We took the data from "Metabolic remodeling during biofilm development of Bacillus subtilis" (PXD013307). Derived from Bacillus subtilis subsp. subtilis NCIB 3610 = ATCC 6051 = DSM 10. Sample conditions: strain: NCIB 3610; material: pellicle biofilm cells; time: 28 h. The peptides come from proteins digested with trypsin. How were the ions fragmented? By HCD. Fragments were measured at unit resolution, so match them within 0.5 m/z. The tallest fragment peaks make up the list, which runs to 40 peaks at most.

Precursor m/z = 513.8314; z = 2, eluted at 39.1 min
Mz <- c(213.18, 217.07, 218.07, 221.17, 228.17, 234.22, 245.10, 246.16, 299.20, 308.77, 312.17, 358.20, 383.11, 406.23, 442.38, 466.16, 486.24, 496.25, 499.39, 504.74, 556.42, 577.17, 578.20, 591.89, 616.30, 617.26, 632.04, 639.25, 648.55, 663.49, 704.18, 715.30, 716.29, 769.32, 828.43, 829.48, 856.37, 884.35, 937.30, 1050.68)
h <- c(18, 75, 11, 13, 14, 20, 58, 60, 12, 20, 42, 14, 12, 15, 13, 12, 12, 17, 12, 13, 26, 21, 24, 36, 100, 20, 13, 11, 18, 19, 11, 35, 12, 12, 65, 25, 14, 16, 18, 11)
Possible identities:
1. VVIVPLTASK (prob. 0.99)
Mods: none | Organism: Bacillus subtilis | Observed mass: 1025.648 Da | Order taken from the database: P5-L6, T7-A8, S9-K10
Annotation: {"234.22": "y2", "406.23": "y4", "616.30": "y6", "308.77": "y6^2", "715.30": "y7", "358.20": "y7^2", "828.43": "y8", "312.17": "b3", "217.07": "y2-17", "504.74": "precursor-18^2", "617.26": "y6 M+1", "716.29": "y7 M+1", "829.48": "y8 M+1"}